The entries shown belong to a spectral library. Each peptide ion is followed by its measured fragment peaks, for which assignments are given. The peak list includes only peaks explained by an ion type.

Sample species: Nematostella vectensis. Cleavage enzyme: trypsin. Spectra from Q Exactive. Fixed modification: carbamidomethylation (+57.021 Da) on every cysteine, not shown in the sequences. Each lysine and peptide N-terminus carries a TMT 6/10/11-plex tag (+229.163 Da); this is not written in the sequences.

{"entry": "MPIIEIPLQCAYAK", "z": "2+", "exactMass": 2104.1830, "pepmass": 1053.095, "mz": [230.17, 361.21, 813.47, 1179.63, 333.21, 376.27, 453.27, 926.55, 571.34, 447.31, 211.14, 183.15, 610.37, 684.43, 841.44, 543.35, 681.41, 339.20, 458.26, 324.23, 969.50, 1292.72, 785.47, 656.43, 243.13, 898.56, 1421.76, 566.35, 1744.97, 570.27, 1082.58, 499.23, 733.33, 356.21, 1162.62, 1534.84, 395.14, 101.07, 289.09, 663.40, 232.07], "intensity": [1000, 797, 516, 472, 440, 253, 223, 214, 210, 206, 203, 167, 154, 144, 130, 100, 98, 96, 78, 78, 71, 66, 62, 57, 46, 44, 43, 43, 41, 32, 29, 29, 29, 26, 24, 22, 16, 14, 12, 12, 12], "annotation": ["tag ion", "b1", "b5", "y8", "a1", "y1", "int(PIIE)", "b6", "b3", "y2", "int(PI)", "int(PI-CO)", "y3", "b4", "y5", "a3", "y4", "int(PLQ)", "b2", "int(PII)", "y6", "y9", "a5", "a4", "int(IE)", "a6", "y10", "int(PIIEI)", "y13", "int(PLQCA)", "y7", "int(PLQC)", "int(PLQCAY)", "int(IIE)", "y8-NH3", "y11", "int(CAY)", "imm Q", "int(QC)", "y4-H2O", "int(CA)"]}
Reliability: 0.99

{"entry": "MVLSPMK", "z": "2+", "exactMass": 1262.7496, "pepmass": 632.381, "mz": [230.17, 604.37, 361.21, 460.28, 691.40, 376.27, 660.39, 573.36, 804.48, 333.21, 903.55, 432.28, 545.37, 888.48, 507.31, 642.38, 358.26, 623.38], "intensity": [1000, 519, 460, 410, 359, 314, 304, 281, 248, 176, 135, 107, 45, 44, 39, 35, 32, 17], "annotation": ["tag ion", "y3", "b1", "b2", "y4", "y1", "b4", "b3", "y5", "a1", "y6", "a2", "a3", "b6", "y2", "b4-H2O", "y1-H2O", "precursor-H2O^2"]}
Reliability: 0.99